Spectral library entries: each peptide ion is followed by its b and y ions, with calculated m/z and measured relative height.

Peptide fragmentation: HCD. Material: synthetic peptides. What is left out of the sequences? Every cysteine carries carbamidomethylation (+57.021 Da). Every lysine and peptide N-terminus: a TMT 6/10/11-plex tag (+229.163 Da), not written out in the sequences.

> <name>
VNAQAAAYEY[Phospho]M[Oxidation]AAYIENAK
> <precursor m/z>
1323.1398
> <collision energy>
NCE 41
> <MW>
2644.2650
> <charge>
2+
1. (329.239 78) = b1
2. (376.276 69) = y1
3. (443.282 80) = b2
4. (447.313 52) = y2
5. (514.319 66) = b3
6. (561.356 59) = y3
7. (642.377 98) = b4
8. (690.398 46) = y4
9. (713.414 84) = b5
10. (784.451 100) = b6
11. (803.482 22) = y5
12. (855.489 77) = b7
13. (966.546 20) = y6
14. (1018.552 33) = b8
15. (1037.583 17) = y7
16. (1108.620 15) = y8
17. (1147.594 27) = b9
$$$$

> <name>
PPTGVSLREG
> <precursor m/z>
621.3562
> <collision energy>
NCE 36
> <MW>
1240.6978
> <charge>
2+
1. (327.223 9) = b1
2. (361.183 7) = y3
3. (519.319 64) = b8^2
4. (525.323 10) = b3
5. (561.299 14) = y5
6. (582.345 27) = b4
7. (583.840 23) = b9^2
8. (681.413 50) = b5
9. (717.389 10) = y7
10. (768.445 51) = b6
11. (818.437 8) = y8
12. (881.529 18) = b7
13. (915.489 100) = y9
$$$$

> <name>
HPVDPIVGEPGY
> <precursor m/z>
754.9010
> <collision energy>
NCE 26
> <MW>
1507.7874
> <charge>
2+
1. (182.081 1) = y1
2. (239.103 5) = y2
3. (336.155 100) = y3
4. (367.229 12) = b1
5. (444.761 14) = b6^2
6. (465.198 1) = y4
7. (494.295 7) = b7^2
8. (522.806 11) = b8^2
9. (563.350 6) = b3
10. (587.327 11) = b9^2
11. (621.288 2) = y6
12. (635.853 1) = b10^2
13. (664.364 2) = b11^2
14. (678.377 40) = b4
15. (775.430 2) = b5
16. (831.425 2) = y8
17. (888.514 13) = b6
18. (987.582 16) = b7
19. (1044.604 5) = b8
20. (1173.646 55) = b9
$$$$

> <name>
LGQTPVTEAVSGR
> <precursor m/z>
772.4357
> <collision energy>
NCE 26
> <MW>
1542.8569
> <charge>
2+
1. (175.119 20) = y1
2. (232.140 4) = y2
3. (319.172 13) = y3
4. (343.254 95) = b1
5. (400.276 25) = b2
6. (418.241 5) = y4
7. (489.278 59) = y5
8. (528.334 51) = b3
9. (618.321 8) = y6
10. (629.382 92) = b4
11. (719.368 16) = y7
12. (825.503 29) = b6
13. (915.489 99) = y9
14. (926.551 10) = b7
15. (1016.537 42) = y10
16. (1055.593 48) = b8
17. (1126.631 29) = b9
18. (1144.596 15) = y11
19. (1201.617 100) = y12
20. (1225.699 32) = b10
21. (1312.731 6) = b11
22. (1369.752 14) = b12
$$$$

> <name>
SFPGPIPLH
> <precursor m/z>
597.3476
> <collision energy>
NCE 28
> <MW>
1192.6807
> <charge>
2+
1. (156.077 84) = y1
2. (269.161 4) = y2
3. (317.202 2) = b1
4. (366.214 55) = y3
5. (464.271 13) = b2
6. (576.350 1) = y5
7. (618.345 14) = b4
8. (715.398 3) = b5
9. (730.425 4) = y7
10. (828.482 100) = b6
11. (925.534 2) = b7
12. (1038.619 46) = b8
$$$$

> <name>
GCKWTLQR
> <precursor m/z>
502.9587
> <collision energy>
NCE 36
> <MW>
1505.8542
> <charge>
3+
1. (175.119 100) = y1
2. (287.192 5) = b1
3. (303.178 4) = y2
4. (402.744 22) = b3^2
5. (416.262 7) = y3
6. (447.222 4) = b2
7. (495.783 26) = b4^2
8. (517.309 8) = y4
9. (530.827 4) = y6^2
10. (546.307 67) = b5^2
11. (602.849 40) = b6^2
12. (610.842 7) = y7^2
13. (666.879 37) = b7^2
14. (703.389 9) = y5
$$$$

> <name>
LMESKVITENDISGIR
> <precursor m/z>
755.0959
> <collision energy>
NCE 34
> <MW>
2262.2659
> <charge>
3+
1. (175.119 52) = y1
2. (288.203 3) = y2
3. (343.254 38) = b1
4. (345.224 6) = y3
5. (432.257 11) = y4
6. (474.295 15) = b2
7. (524.317 34) = b5^2
8. (545.341 100) = y5
9. (573.852 58) = b6^2
10. (603.337 23) = b3
11. (630.393 58) = b7^2
12. (660.367 6) = y6
13. (680.917 18) = b8^2
14. (690.369 6) = b4
15. (745.439 27) = b9^2
16. (774.410 17) = y7
17. (787.459 6) = y12^2
18. (802.460 9) = b10^2
19. (830.975 21) = y13^2
20. (859.974 100) = b11^2
21. (895.497 10) = y14^2
22. (903.453 8) = y8
23. (916.516 8) = b12^2
24. (960.032 8) = b13^2
25. (961.017 26) = y15^2
26. (988.542 16) = b14^2
27. (1004.501 23) = y9
28. (1045.084 17) = b15^2
29. (1117.585 15) = y10
30. (1216.653 7) = y11
$$$$

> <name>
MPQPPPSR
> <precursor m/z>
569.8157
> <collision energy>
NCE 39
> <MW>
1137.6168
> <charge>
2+
1. (175.119 28) = y1
2. (262.151 1) = y2
3. (277.158 4) = y5^2
4. (359.204 6) = y3
5. (361.211 79) = b1
6. (456.257 9) = y4
7. (458.263 5) = b2
8. (553.309 59) = y5
9. (586.322 66) = b3
10. (681.368 2) = y6
11. (683.375 3) = b4
12. (778.421 100) = y7
13. (964.512 5) = b7
$$$$

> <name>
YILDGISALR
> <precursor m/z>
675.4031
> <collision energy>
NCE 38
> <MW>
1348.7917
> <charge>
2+
1. (175.119 75) = y1
2. (288.203 4) = y2
3. (359.240 4) = y3
4. (393.234 56) = b1
5. (446.272 5) = y4
6. (506.318 28) = b2
7. (559.356 2) = y5
8. (616.378 100) = y6
9. (619.402 15) = b3
10. (731.405 11) = y7
11. (734.429 44) = b4
12. (791.450 22) = b5
13. (844.489 15) = y8
14. (904.534 9) = b6
15. (957.573 15) = y9
16. (991.566 8) = b7
17. (1062.603 6) = b8
18. (1175.687 4) = b9
$$$$